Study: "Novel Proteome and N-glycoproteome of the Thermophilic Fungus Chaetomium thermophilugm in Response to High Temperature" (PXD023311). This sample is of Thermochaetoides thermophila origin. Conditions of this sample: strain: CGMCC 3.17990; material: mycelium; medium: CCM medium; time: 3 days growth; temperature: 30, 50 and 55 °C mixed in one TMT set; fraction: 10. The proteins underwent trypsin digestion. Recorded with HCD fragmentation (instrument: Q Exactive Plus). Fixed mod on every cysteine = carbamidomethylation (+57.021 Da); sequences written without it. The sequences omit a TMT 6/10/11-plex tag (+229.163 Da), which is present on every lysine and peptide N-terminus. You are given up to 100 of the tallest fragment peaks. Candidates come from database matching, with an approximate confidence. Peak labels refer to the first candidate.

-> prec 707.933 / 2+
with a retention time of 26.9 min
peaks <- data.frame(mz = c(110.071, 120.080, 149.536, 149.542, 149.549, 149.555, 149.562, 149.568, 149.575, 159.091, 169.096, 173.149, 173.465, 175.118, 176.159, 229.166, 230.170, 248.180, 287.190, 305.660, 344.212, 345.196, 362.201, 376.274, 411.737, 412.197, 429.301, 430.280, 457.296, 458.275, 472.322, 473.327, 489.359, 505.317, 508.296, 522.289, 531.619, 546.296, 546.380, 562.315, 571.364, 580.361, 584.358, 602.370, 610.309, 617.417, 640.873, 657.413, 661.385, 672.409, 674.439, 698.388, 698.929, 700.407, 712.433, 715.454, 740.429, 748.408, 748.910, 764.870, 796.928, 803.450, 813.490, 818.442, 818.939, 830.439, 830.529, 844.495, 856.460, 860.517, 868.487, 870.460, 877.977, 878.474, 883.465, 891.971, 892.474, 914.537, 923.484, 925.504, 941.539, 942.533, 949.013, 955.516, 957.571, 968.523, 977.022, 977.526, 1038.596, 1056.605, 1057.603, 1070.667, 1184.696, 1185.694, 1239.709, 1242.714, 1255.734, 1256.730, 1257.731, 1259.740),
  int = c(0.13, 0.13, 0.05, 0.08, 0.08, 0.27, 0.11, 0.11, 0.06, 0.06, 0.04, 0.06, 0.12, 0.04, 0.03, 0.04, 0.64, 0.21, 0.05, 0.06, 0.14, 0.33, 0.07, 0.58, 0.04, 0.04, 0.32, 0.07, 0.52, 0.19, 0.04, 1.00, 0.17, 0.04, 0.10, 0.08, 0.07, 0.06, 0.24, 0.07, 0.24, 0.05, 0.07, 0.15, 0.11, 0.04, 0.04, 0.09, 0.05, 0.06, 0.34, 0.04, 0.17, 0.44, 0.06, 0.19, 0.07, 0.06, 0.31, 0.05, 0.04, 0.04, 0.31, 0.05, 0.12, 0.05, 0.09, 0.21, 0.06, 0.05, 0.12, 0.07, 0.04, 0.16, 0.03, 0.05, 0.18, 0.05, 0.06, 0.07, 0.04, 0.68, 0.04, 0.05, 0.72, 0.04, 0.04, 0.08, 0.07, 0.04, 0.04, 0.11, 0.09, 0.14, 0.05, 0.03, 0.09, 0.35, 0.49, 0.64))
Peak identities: y1 (376.274), y2 (473.327), y3 (602.370), y4 (715.454), y5 (844.495), y6 (957.571), y7 (1070.667), b1 (345.196), b3 (571.364), b4 (700.407), b5 (813.490), b6 (942.533), y3-H2O (584.358), a4 (672.409), a6 (914.537), precursor-H2O++ (698.929), intact tag (230.170)
Candidates, best first: {"DLLELEPK": 0.99}
Modifications: only the fixed ones | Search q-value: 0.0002 | Neutral mass: 1413.851 Da | Order taken from the database: none
Likely co-fragmented peptide: GGLPWQGLK (2+, m/z 707.43): b2 (344.212), b3 (457.296), y2 (489.359), y3 (546.380), y4 (674.439), b5 (740.429), y5 (860.517), b6 (868.487), b7 (925.504), b8 (1038.596)